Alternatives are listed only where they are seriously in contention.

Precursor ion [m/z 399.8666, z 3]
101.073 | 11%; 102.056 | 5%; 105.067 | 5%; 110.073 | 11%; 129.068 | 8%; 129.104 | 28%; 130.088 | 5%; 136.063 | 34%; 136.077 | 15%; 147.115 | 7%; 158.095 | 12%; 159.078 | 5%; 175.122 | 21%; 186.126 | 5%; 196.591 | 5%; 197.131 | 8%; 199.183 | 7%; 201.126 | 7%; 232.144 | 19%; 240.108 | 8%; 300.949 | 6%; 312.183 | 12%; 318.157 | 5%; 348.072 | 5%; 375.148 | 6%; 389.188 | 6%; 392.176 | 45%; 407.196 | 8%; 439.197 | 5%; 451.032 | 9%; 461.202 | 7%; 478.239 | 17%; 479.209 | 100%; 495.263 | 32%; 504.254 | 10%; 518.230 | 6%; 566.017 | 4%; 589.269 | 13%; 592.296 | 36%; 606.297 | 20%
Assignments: y1 +R (175.122), y2 +G (232.144), y3 +C(+57.02) (392.176), y3++ (196.591), y4 +S (479.209), y4++ (240.108), y5 +L (592.296), b3 +KYD (407.196), b4 +A (478.239), b5 +Q (606.297), y1-NH3 (158.095), y3-NH3 (375.148), y4-H2O (461.202), b3-H2O (389.188), b5-NH3 (589.269), internal LS (201.126), imm. Q (101.073), imm. Y (136.077)
Rank 1: KYDAQLSC(+57.02)GR
Match probability: 99%
Runners-up: nothing close
Calculated monoisotopic mass: 1196.5608 Da
Precursor error: +14.3 ppm
Intensity explained: 62%
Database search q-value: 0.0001
Observed mass: 1196.578 Da

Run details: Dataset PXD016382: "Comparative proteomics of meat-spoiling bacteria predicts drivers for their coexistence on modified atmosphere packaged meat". Cells lysed in 8 M urea by bead beating, reduced (DTT), alkylated (chloroacetamide), trypsin digested, desalted; nanoLC C18 50 min gradient on Q Exactive HF-X, DDA, HCD, positive mode, label-free quantification. Sample conditions: material: bacterial cells; medium: meat simulation medium; time: exponential growth phase. enzyme=trypsin. The instrument was Q Exactive HF-X, and the fragmentation method was HCD.